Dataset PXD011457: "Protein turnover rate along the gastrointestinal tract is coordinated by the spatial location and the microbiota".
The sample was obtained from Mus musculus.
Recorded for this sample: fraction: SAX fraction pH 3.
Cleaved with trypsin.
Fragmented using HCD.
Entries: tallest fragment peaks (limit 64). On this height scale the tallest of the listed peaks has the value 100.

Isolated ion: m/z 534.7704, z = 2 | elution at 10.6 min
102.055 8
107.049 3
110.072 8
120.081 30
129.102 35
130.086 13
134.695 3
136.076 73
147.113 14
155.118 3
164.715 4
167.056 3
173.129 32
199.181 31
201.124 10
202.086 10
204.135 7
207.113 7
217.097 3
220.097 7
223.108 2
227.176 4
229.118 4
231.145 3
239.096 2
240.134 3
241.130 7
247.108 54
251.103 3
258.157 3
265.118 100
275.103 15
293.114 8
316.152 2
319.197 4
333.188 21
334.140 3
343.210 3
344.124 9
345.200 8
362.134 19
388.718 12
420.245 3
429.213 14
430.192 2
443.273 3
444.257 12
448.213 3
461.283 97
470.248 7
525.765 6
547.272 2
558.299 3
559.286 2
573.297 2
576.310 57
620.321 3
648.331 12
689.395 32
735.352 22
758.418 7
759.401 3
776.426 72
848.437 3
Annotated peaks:
147.113 y1
204.135 y2
461.283 y4
231.145 y4²⁺
576.310 y5
689.395 y6
345.200 y6²⁺
776.426 y7
388.718 y7²⁺
470.248 y8²⁺
293.114 b2
129.102 y1-H2O
130.086 y1-NH3
343.210 y3-NH3
443.273 y4-H2O
444.257 y4-NH3
558.299 y5-H2O
559.286 y5-NH3
758.418 y7-H2O
759.401 y7-NH3
275.103 b2-H2O
362.134 b3-H2O
102.055 a1
265.118 a2
525.765 precursor-H2O²⁺
173.129 int SL-CO
201.124 int SL
223.108 int YS-CO
229.118 int LD
251.103 int YS
258.157 int TR
316.152 int SLD
136.076 immonium Y
Peptide: EYSLDTRGK (0.99)
Mods: none; Elemental formula: C45H73N13O17; Theoretical neutral mass: 1067.5247 Da; Error: +1.4 ppm; Matched intensity: 70%; Bond coverage: 7 of 8; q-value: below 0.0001; Species: Mus musculus; Measured neutral mass: 1067.526 Da